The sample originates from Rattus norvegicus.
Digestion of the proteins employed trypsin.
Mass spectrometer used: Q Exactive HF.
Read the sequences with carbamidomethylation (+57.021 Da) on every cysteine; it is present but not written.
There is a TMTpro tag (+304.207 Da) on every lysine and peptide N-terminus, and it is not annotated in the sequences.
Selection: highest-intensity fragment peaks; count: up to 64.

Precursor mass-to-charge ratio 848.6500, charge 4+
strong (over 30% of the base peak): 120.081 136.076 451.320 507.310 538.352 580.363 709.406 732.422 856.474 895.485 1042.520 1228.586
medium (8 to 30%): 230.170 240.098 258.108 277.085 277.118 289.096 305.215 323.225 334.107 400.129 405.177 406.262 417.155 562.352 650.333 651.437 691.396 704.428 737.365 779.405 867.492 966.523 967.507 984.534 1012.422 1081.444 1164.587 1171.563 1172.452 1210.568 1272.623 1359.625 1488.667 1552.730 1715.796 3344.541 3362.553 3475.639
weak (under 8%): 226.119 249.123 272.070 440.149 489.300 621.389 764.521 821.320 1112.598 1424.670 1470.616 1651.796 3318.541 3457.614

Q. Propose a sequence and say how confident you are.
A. TTPQYM[Oxidation]EGMEQVFEQCQQFEEK [confident]

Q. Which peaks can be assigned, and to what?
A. F immonium (120.081), Y immonium (136.076), int(PQ) (226.119), int(EQ-H2O) (240.098), int(FE-CO) (249.123), int(EQ) (258.108), int(M[Oxidation]E) (277.085), int(FE) (277.118), int(QC) (289.096), intact tag (305.215), int(M[Oxidation]EG) (334.107), int(FEQ) (405.177), b1 (406.262), int(QCQ) (417.155), int(YM[Oxidation]E) (440.149), y1 (451.320), b2-H2O (489.300), b2 (507.310), y2-H2O (562.352), y2 (580.363), y3-H2O (691.396), a4 (704.428), y3 (709.406), b4 (732.422), y4 (856.474), a5 (867.492), b5 (895.485), y5-H2O (966.523), y5-NH3 (967.507), y5 (984.534), b6 (1042.520), y6 (1112.598), b8-CH4SO (1164.587), b7 (1171.563), b8-H2O (1210.568), b8 (1228.586), y7 (1272.623), b9 (1359.625), b10-CH4SO (1424.670), b10 (1488.667), b11-CH4SO (1552.730), b12-CH4SO (1651.796), b12 (1715.796)

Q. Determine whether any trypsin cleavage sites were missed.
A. There are none.